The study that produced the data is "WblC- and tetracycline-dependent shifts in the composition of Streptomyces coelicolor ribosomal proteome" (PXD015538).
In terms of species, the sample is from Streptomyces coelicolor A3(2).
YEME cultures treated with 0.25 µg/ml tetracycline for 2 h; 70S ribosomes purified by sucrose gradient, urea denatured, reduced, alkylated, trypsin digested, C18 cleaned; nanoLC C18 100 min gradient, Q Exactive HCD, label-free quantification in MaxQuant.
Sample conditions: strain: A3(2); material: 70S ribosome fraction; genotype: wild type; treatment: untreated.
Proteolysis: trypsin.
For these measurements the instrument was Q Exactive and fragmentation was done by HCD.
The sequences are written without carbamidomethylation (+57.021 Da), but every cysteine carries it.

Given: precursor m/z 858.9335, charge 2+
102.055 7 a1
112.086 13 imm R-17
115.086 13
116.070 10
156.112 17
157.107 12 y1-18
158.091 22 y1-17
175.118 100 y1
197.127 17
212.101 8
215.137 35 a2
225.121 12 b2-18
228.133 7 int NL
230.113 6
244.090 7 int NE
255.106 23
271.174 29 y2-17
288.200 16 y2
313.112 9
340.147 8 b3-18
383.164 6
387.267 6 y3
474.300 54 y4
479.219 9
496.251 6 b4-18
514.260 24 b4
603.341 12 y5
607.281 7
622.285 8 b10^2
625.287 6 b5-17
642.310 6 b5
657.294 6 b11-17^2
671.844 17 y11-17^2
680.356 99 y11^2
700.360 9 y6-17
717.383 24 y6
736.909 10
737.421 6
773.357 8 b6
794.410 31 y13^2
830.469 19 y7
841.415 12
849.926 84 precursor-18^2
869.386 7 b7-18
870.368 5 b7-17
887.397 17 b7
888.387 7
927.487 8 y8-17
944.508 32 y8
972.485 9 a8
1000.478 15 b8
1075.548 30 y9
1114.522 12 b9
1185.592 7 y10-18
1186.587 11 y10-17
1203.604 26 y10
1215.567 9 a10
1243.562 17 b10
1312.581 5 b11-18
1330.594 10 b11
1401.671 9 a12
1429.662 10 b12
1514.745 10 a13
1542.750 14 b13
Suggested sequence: ELDRQMNLNESVLR [very high, 99%]
Error: -5.8 ppm; Bond coverage: 12 of 13; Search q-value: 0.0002; Species: Streptomyces coelicolor